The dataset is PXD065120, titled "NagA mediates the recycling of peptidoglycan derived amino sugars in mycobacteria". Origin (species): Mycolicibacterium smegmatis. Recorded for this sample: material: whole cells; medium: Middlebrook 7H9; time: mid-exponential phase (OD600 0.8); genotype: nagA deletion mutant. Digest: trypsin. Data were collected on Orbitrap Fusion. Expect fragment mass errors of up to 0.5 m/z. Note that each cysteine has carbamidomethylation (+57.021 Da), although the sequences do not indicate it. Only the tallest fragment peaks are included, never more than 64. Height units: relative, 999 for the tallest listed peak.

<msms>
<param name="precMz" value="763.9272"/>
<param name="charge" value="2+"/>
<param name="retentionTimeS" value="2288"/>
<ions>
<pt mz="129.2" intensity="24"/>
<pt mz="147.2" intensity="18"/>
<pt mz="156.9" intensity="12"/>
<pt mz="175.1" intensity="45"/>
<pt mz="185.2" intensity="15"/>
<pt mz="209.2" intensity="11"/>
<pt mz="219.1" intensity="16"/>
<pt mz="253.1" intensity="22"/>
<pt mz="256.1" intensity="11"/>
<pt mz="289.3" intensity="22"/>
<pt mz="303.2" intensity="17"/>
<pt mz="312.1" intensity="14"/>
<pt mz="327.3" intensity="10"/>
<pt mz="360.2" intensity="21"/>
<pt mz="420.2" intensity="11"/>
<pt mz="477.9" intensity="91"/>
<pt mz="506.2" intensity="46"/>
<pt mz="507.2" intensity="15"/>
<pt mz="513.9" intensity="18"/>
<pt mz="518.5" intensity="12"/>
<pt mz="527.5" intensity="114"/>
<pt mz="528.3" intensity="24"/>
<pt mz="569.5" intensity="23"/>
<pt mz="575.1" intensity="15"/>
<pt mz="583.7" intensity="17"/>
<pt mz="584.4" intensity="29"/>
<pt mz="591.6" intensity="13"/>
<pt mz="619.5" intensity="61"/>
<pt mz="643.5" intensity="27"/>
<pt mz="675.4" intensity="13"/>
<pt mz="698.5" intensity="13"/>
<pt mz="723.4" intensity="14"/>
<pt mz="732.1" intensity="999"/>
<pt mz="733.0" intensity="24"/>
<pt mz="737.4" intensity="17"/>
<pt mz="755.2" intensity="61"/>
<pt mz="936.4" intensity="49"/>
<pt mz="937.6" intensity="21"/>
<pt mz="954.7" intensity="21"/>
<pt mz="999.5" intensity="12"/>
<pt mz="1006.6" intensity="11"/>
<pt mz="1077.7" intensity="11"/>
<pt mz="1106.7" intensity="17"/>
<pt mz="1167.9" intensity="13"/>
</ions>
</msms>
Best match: LAIAAAGRPDVVAM[Oxidation]R
Certainty: good, 90%
Precursor mass error: -0.0 ppm
Intensity explained: 6%
Cleavages seen: 2 of 14
Source protein: Aminotransferase class-III (MSMEG_5211, A0R2R8)
Protein's organism: Mycolicibacterium smegmatis
Order not shown by the fragments: L1-D10, V11-M14
Ion assignments:
175.1  y1+
936.4  b10+
937.6  b10+ isotope